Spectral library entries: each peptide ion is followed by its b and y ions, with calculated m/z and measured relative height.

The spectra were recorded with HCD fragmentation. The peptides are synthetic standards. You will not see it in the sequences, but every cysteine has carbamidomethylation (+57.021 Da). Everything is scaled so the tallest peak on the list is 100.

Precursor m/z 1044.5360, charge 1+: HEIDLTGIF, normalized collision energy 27
(267.109 37) b2
(380.193 23) b3
(495.220 46) b4
(608.304 50) b5
(709.352 35) b6
(766.373 62) b7
(778.435 5) y7
(879.457 100) b8

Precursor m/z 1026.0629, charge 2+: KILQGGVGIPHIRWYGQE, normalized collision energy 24
(355.270 6) b3
(483.329 6) b4
(682.283 5) y5
(696.440 26) b7
(753.462 9) b8
(778.465 8) b14²⁺
(838.384 26) y6
(859.996 36) b15²⁺
(866.546 100) b9
(905.473 32) y16²⁺
(951.468 14) y7
(952.536 39) b17²⁺
(962.015 16) y17²⁺
(1185.580 86) y9
(1213.742 10) b12
(1355.686 11) y11

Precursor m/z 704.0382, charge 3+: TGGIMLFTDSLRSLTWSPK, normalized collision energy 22
(147.113 2) y1
(159.076 8) b2
(216.098 9) b3
(329.182 17) b4
(460.222 4) b5
(573.307 6) b6
(695.870 12) y12²⁺
(720.375 3) b7
(769.404 40) y13²⁺
(825.946 50) y14²⁺
(891.466 100) y15²⁺
(933.975 8) b17²⁺
(948.008 6) y16²⁺
(976.519 17) y17²⁺
(1005.030 6) y18²⁺